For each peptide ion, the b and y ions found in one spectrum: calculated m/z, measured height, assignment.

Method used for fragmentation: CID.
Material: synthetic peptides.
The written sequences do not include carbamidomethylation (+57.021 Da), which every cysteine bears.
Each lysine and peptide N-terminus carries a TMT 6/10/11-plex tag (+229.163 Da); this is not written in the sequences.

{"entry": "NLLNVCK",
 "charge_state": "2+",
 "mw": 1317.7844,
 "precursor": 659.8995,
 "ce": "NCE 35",
 "data": {"344.213": [59, "b1"], "375.212": [1, "y4(2+)"], "376.276": [23, "y1"], "457.297": [71, "b2"], "536.306": [78, "y2"], "570.381": [63, "b3"], "635.375": [35, "y3"], "684.424": [52, "b4"], "749.418": [100, "y4"], "783.493": [45, "b5"], "862.502": [84, "y5"], "943.523": [17, "b6"], "975.586": [42, "y6"]}}

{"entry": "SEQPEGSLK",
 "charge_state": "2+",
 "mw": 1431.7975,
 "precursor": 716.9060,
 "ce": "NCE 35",
 "data": {"317.202": [11, "b1"], "376.276": [26, "y1"], "430.258": [2, "y6(2+)"], "446.245": [40, "b2"], "489.360": [13, "y2"], "558.809": [3, "y8(2+)"], "574.303": [66, "b3"], "576.392": [9, "y3"], "633.413": [45, "y4"], "671.356": [8, "b4"], "762.456": [7, "y5"], "800.399": [26, "b5"], "857.420": [4, "b6"], "859.509": [100, "y6"], "944.452": [7, "b7"], "987.567": [16, "y7"], "1057.536": [11, "b8"], "1116.610": [9, "y8"]}}

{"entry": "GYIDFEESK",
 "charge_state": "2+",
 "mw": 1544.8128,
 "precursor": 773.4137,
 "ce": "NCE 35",
 "data": {"287.192": [6, "b1"], "376.276": [6, "y1"], "450.255": [22, "b2"], "463.308": [24, "y2"], "563.339": [14, "b3"], "592.350": [19, "y3"], "678.366": [100, "b4"], "721.393": [12, "y4"], "825.434": [9, "b5"], "868.461": [92, "y5"], "954.477": [23, "b6"], "983.488": [30, "y6"], "1083.520": [24, "b7"], "1096.572": [16, "y7"], "1170.552": [6, "b8"], "1259.636": [6, "y8"]}}

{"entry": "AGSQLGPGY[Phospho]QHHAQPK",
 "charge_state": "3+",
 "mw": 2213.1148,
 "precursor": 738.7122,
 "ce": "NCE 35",
 "data": {"301.207": [5, "b1"], "358.229": [3, "b2"], "376.276": [19, "y1"], "405.245": [17, "y5(2+)"], "445.261": [5, "b3"], "473.328": [100, "y2"], "537.804": [3, "y7(2+)"], "573.319": [16, "b4"], "601.387": [22, "y3"], "659.319": [11, "y8(2+)"], "672.424": [55, "y4"], "686.403": [44, "b5"], "687.829": [34, "y9(2+)"], "703.327": [22, "b11(2+)"], "743.425": [7, "b6"], "764.867": [13, "y11(2+)"], "771.856": [49, "b12(2+)"], "807.375": [48, "b13(2+)"], "809.483": [30, "y5"], "821.409": [6, "y12(2+)"], "840.478": [2, "b7"], "871.404": [83, "b14(2+)"], "885.438": [1, "y13(2+)"], "897.499": [4, "b8"], "928.954": [4, "y14(2+)"], "946.542": [5, "y6"], "957.465": [7, "y15(2+)"], "1074.601": [1, "y7"], "1140.529": [5, "b9"], "1268.587": [12, "b10"], "1405.646": [5, "b11"]}}

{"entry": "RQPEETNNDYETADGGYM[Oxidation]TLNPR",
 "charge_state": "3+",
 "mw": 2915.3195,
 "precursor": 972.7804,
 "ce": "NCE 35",
 "data": {"370.716": [2, "b4(2+)"], "386.215": [4, "y3"], "435.238": [4, "b5(2+)"], "499.299": [2, "y4"], "514.330": [4, "b2"], "599.804": [6, "b8(2+)"], "600.346": [8, "y5"], "657.318": [76, "b9(2+)"], "738.849": [12, "b10(2+)"], "740.425": [2, "b4"], "747.382": [4, "y6"], "802.357": [2, "y14(2+)"], "803.371": [28, "b11(2+)"], "853.895": [12, "b12(2+)"], "869.468": [4, "b5"], "889.413": [20, "b13(2+)"], "910.445": [8, "y7"], "946.927": [100, "b14(2+)"], "1003.948": [4, "b16(2+)"], "1024.488": [36, "y9"], "1085.480": [8, "b17(2+)"], "1139.515": [14, "y10"], "1158.997": [4, "b18(2+)"], "1198.601": [4, "b8"], "1202.006": [2, "y21(2+)"], "1209.521": [4, "b19(2+)"], "1210.552": [10, "y11"], "1266.035": [6, "y22(2+)"], "1311.600": [8, "y12"], "1313.628": [6, "b9"], "1323.085": [14, "b21(2+)"], "1371.611": [2, "b22(2+)"], "1440.642": [4, "y13"], "1603.706": [10, "y14"], "1605.734": [4, "b11"]}}

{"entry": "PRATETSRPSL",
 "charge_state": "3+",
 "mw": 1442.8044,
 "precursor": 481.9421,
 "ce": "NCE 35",
 "data": {"242.166": [33, "b2(2+)"], "316.187": [33, "y3"], "392.729": [67, "b5(2+)"], "443.253": [50, "b6(2+)"], "472.288": [33, "y4"], "486.769": [17, "b7(2+)"], "559.320": [50, "y5"], "564.820": [50, "b8(2+)"], "660.367": [100, "y6"], "789.410": [17, "y7"]}}

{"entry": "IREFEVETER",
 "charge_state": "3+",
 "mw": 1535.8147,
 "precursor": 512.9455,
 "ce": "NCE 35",
 "data": {"175.119": [22, "y1"], "250.181": [6, "b2(2+)"], "304.162": [2, "y2"], "314.703": [11, "b3(2+)"], "317.164": [1, "y5(2+)"], "343.254": [5, "b1"], "388.237": [7, "b4(2+)"], "405.209": [26, "y3"], "452.758": [32, "b5(2+)"], "455.219": [2, "y7(2+)"], "499.355": [5, "b2"], "502.292": [15, "b6(2+)"], "534.252": [21, "y4"], "566.814": [59, "b7(2+)"], "597.791": [4, "y9(2+)"], "617.337": [29, "b8(2+)"], "628.398": [1, "b3"], "633.320": [39, "y5"], "681.859": [100, "b9(2+)"], "762.363": [7, "y6"], "904.509": [2, "b5"], "909.431": [8, "y7"], "1003.577": [2, "b6"], "1038.474": [3, "y8"], "1132.620": [2, "b7"]}}

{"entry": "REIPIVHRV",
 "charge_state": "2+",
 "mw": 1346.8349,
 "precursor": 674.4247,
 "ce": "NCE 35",
 "data": {"274.187": [2, "y2"], "312.203": [2, "y5(2+)"], "386.271": [14, "b1"], "411.246": [4, "y3"], "419.771": [2, "b5(2+)"], "469.305": [4, "b6(2+)"], "510.315": [3, "y4"], "515.314": [12, "b2"], "537.835": [21, "b7(2+)"], "615.885": [100, "b8(2+)"], "623.399": [4, "y5"], "628.398": [14, "b3"], "720.452": [12, "y6"], "833.536": [13, "y7"], "838.535": [6, "b5"], "937.603": [15, "b6"], "962.578": [22, "y8"], "1074.662": [10, "b7"]}}

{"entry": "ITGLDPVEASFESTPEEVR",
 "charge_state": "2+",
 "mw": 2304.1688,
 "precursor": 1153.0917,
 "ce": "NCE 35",
 "data": {"343.254": [5, "b1"], "403.230": [2, "y3"], "444.302": [6, "b2"], "501.323": [5, "b3"], "547.262": [4, "y9(2+)"], "614.407": [9, "b4"], "629.325": [5, "y5"], "729.434": [100, "b5"], "730.373": [27, "y6"], "817.405": [10, "y7"], "925.556": [5, "b7"], "931.444": [1, "y17(2+)"], "946.448": [2, "y8"], "1054.598": [4, "b8"], "1093.516": [4, "y9"], "1125.635": [4, "b9"], "1180.548": [4, "y10"], "1251.585": [11, "y11"], "1359.736": [2, "b11"], "1380.628": [5, "y12"], "1488.778": [5, "b12"], "1576.749": [75, "y14"], "1676.858": [5, "b14"], "1691.776": [7, "y15"], "1804.860": [1, "y16"], "1861.881": [4, "y17"], "1902.953": [1, "b16"], "1962.929": [4, "y18"]}}

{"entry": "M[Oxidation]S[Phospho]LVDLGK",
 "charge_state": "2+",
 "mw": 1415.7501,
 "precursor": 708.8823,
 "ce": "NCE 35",
 "data": {"331.208": [1, "y4(2+)"], "376.276": [13, "y1"], "377.206": [9, "b1"], "433.297": [27, "y2"], "544.204": [11, "b2"], "546.381": [100, "y3"], "657.288": [4, "b3"], "661.408": [63, "y4"], "756.356": [24, "b4"], "760.477": [29, "y5"], "871.383": [41, "b5"], "873.561": [47, "y6"], "984.467": [15, "b6"], "1040.559": [7, "y7"], "1041.489": [6, "b7"]}}

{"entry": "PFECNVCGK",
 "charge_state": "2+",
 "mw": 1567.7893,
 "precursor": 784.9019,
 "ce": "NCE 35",
 "data": {"327.223": [2, "b1"], "376.276": [17, "y1"], "433.297": [36, "y2"], "474.291": [33, "b2"], "483.739": [2, "y6(2+)"], "593.328": [94, "y3"], "603.334": [84, "b3"], "621.794": [2, "y8(2+)"], "692.396": [38, "y4"], "763.365": [36, "b4"], "806.439": [32, "y5"], "877.408": [55, "b5"], "966.470": [100, "y6"], "976.476": [51, "b6"], "1095.512": [35, "y7"], "1136.507": [25, "b7"], "1193.528": [12, "b8"], "1242.581": [20, "y8"]}}

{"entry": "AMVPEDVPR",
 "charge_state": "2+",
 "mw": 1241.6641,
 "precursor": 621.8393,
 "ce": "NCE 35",
 "data": {"175.119": [2, "y1"], "272.172": [6, "y2"], "301.207": [8, "b1"], "371.240": [74, "y3"], "432.248": [22, "b2"], "471.739": [1, "y8(2+)"], "486.267": [20, "y4"], "531.316": [38, "b3"], "615.310": [6, "y5"], "712.362": [20, "y6"], "757.412": [17, "b5"], "811.431": [5, "y7"], "872.439": [100, "b6"], "942.471": [8, "y8"], "971.507": [14, "b7"], "1068.560": [4, "b8"]}}